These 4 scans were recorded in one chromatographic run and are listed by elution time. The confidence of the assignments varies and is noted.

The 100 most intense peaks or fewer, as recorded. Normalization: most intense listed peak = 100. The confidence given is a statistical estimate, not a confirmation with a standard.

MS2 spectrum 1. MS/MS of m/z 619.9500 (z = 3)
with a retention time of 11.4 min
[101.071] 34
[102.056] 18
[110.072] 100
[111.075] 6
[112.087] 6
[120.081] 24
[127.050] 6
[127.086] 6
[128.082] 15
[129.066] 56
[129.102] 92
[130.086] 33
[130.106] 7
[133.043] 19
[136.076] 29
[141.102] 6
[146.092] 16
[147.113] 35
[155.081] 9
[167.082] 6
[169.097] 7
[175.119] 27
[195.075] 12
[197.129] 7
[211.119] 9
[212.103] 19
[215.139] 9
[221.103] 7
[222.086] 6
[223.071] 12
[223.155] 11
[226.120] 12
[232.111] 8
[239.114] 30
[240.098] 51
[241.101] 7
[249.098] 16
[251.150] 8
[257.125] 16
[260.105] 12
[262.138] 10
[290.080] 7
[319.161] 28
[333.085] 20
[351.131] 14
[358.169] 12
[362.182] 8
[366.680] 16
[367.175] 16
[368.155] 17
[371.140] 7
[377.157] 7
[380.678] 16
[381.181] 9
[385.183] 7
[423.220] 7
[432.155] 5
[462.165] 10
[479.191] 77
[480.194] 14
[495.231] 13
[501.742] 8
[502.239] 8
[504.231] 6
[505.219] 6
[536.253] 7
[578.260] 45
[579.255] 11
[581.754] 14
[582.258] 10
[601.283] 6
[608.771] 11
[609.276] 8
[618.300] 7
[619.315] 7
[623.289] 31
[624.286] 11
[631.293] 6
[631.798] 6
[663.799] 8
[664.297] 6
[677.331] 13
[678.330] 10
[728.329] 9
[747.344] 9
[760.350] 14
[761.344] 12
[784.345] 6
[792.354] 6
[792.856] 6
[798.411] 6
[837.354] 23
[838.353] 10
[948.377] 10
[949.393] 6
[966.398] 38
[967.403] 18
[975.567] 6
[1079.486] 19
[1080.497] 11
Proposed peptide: QQQQQHIEC[Carbamidomethyl]VVC[Carbamidomethyl]GDK isolated at M+1
Match confidence: fairly confident
Lower-ranked matches: none close
Monoisotopic mass: 1855.8305 Da
Fragment matches: 147.113 = y1 | 262.138 = y2 | 319.161 = y3 | 479.191 = y4 | 240.098 = y4(2+) | 578.260 = y5 | 677.331 = y6 | 837.354 = y7 | 966.398 = y8 | 1079.486 = y9 | 608.771 = y10(2+) | 257.125 = b2 | 385.183 = b3 | 129.102 = y1-H2O | 130.086 = y1-NH3 | 462.165 = y4-NH3 | 663.799 = y11-H2O(2+) | 792.354 = y13-NH3(2+) | 239.114 = b2-H2O | 367.175 = b3-H2O | 368.155 = b3-NH3 | 495.231 = b4-H2O | 623.289 = b5-H2O | 760.350 = b6-H2O | 380.678 = b6-H2O(2+) | 501.742 = b8-H2O(2+) | 581.754 = b9-H2O(2+) | 631.293 = b10-H2O(2+) | 101.071 = a1 | 223.155 = int(HI-CO) | 232.111 = int(C[Carbamidomethyl]V-CO) | 251.150 = int(HI) | 260.105 = int(C[Carbamidomethyl]V) | 290.080 = int(EC[Carbamidomethyl]) | 333.085 = int(C[Carbamidomethyl]GD) | 432.155 = int(VC[Carbamidomethyl]GD) | 102.056 = E immonium | 110.072 = H immonium | 133.043 = C(cam) immonium | 111.075 = H immonium iso1 | 130.106 = y1-H2O iso1 | 381.181 = b6-H2O(2+) iso1 | 480.194 = y4 iso1 | 502.239 = b8-H2O(2+) iso1 | 582.258 = b9-H2O(2+) iso1 | 609.276 = y10(2+) iso1 | 631.798 = b10-H2O(2+) iso1 | 664.297 = y11-H2O(2+) iso1 | 678.330 = y6 iso1 | 792.856 = y13-NH3(2+) iso1 | 838.353 = y7 iso1 | 967.403 = y8 iso1 | 1080.497 = y9 iso1

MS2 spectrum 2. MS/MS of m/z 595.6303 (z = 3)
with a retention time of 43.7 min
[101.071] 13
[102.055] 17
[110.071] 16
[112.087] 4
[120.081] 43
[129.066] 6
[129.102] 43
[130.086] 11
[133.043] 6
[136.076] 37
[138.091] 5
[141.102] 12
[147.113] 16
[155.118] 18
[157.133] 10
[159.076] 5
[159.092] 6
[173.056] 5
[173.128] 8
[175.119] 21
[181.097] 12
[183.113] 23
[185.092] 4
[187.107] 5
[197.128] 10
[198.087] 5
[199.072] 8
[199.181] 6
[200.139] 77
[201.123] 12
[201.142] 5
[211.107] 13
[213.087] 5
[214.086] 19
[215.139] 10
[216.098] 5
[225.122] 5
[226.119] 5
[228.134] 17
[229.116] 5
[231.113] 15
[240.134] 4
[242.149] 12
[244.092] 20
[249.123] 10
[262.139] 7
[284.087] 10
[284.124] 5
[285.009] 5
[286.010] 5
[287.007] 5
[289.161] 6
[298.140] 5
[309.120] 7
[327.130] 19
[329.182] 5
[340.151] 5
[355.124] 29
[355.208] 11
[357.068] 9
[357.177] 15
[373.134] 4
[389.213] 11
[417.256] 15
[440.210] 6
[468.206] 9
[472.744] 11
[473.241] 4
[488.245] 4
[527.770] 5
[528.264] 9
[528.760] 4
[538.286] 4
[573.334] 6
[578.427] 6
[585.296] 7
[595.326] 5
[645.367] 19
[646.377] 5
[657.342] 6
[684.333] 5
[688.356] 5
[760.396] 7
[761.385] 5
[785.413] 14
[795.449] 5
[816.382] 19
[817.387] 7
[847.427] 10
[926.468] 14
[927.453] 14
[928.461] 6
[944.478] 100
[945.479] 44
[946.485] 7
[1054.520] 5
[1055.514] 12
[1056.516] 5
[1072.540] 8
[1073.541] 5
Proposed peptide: NLEN[Deamidated]GALQPSDLDRNK
Match confidence: confident
Lower-ranked matches: none close
Monoisotopic mass: 1783.8701 Da; Error: -0.6 ppm
Fragment matches: 147.113 = y1 | 417.256 = y3 | 645.367 = y5 | 760.396 = y6 | 847.427 = y7 | 944.478 = y8 | 472.744 = y8(2+) | 1072.540 = y9 | 657.342 = y12(2+) | 228.134 = b2 | 357.177 = b3 | 129.102 = y1-H2O | 130.086 = y1-NH3 | 926.468 = y8-H2O | 927.453 = y8-NH3 | 1054.520 = y9-H2O | 1055.514 = y9-NH3 | 527.770 = y9-H2O(2+) | 528.264 = y9-NH3(2+) | 211.107 = b2-NH3 | 340.151 = b3-NH3 | 200.139 = a2 | 329.182 = a3 | 242.149 = int(GAL) | 244.092 = int(N[Deamidated]GA) | 373.134 = int(EN[Deamidated]GA) | 684.333 = int(PSDLDR) | 101.071 = Q immonium | 102.055 = E immonium | 112.087 = R-NH3 immonium | 201.142 = a2 iso1 | 473.241 = y8(2+) iso1 | 928.461 = y8-NH3 iso1 | 945.479 = y8 iso1 | 946.485 = y8 iso2 | 1056.516 = y9-NH3 iso1 | 1073.541 = y9 iso1

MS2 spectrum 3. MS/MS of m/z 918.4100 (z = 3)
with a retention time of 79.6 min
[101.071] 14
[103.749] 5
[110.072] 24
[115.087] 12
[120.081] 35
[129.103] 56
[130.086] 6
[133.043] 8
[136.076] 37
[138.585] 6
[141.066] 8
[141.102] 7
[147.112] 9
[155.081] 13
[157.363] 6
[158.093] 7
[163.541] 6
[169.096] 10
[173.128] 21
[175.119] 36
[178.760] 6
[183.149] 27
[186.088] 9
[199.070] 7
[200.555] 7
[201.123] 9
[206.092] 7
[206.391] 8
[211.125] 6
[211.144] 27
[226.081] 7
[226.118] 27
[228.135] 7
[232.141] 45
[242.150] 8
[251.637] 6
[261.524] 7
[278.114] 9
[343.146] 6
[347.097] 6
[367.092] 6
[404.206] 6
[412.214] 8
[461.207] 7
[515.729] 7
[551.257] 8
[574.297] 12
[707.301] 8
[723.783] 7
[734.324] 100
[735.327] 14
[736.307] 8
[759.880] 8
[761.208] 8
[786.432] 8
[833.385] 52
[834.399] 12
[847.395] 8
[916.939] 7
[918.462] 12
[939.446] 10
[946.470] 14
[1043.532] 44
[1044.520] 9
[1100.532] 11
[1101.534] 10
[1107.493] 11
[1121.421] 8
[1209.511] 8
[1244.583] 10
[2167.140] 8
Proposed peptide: SGGPQANLHDAC[Carbamidomethyl]QGDSGGPLVC[Carbamidomethyl]LNDGR isolated at M+1
Match confidence: leaning
Lower-ranked matches: SGGPQAN[Deamidated]LHDAC[Carbamidomethyl]QGDSGGPLVC[Carbamidomethyl]LNDGR (doubtful); SGGPQ[Deamidated]ANLHDAC[Carbamidomethyl]QGDSGGPLVC[Carbamidomethyl]LNDGR (doubtful)
Fragment matches for the leading candidate: 175.119 = y1 | 232.141 = y2 | 461.207 = y4 | 574.297 = y5 | 734.324 = y6 | 833.385 = y7 | 946.470 = y8 | 1043.532 = y9 | 1100.532 = y10 | 1244.583 = y12 | 158.093 = y1-NH3 | 515.729 = b11-H2O(2+) | 101.071 = Q immonium | 110.072 = H immonium | 133.043 = C(cam) immonium | 735.327 = y6 iso1 | 1101.534 = y10 iso1

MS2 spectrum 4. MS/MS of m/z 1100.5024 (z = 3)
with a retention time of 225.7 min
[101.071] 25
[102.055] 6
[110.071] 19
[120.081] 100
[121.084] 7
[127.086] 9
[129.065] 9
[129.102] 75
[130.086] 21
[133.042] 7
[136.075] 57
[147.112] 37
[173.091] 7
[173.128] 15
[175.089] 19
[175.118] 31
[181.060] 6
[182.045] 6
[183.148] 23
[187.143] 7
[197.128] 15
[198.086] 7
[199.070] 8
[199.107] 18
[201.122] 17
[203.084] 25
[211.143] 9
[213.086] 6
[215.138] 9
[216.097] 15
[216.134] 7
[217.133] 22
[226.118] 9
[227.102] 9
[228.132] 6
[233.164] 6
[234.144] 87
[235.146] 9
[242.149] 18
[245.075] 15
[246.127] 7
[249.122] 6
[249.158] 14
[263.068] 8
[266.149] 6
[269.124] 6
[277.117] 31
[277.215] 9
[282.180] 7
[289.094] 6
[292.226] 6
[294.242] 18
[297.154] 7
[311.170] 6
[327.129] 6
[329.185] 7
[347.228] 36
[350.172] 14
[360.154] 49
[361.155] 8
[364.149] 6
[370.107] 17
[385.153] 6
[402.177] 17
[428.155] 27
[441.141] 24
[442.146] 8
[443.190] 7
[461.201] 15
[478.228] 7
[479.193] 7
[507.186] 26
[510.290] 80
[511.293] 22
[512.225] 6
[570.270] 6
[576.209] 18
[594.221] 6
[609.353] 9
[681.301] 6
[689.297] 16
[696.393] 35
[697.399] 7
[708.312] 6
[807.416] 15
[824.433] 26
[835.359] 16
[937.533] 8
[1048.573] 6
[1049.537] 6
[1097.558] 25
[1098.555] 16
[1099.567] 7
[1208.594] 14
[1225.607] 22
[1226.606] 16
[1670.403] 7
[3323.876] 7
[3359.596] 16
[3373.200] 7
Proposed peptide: AMFESQSEDELTPFDM[Oxidation]SIQC[Carbamidomethyl]IQSVYISK
Match confidence: fairly confident
Lower-ranked matches: none close
Monoisotopic mass: 3298.4720 Da; Error: +4.1 ppm
Fragment matches: 147.112 = y1 | 234.144 = y2 | 347.228 = y3 | 510.290 = y4 | 609.353 = y5 | 696.393 = y6 | 937.533 = y8 | 1097.558 = y9 | 1225.607 = y10 | 203.084 = b2 | 479.193 = b4 | 129.102 = y1-H2O | 130.086 = y1-NH3 | 216.134 = y2-H2O | 807.416 = y7-NH3 | 1208.594 = y10-NH3 | 175.089 = a2 | 350.172 = int(SVY) | 360.154 = int(PFD) | 364.149 = int(FES) | 402.177 = int(IQC[Carbamidomethyl]) | 461.201 = int(TPFD) | 478.228 = int(QSVY) | 507.186 = int(PFDM[Oxidation]) | 594.221 = int(PFDM[Oxidation]S) | 101.071 = Q immonium | 102.055 = E immonium | 120.081 = F immonium | 133.042 = C(cam) immonium | 136.075 = Y immonium | 121.084 = F immonium iso1 | 235.146 = y2 iso1 | 361.155 = int(PFD) iso1 | 511.293 = y4 iso1 | 697.399 = y6 iso1 | 1098.555 = y9 iso1 | 1099.567 = y9 iso2 | 1226.606 = y10 iso1

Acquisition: Sample organism: Homo sapiens. Sample details: strain: primary human umbilical vein endothelial cells (HUVEC); material: cells; extract: nuclear protein fraction; treatment: untreated control; method: Q Exactive, data-dependent label-free. The protease here was trypsin. The method of fragmentation was HCD.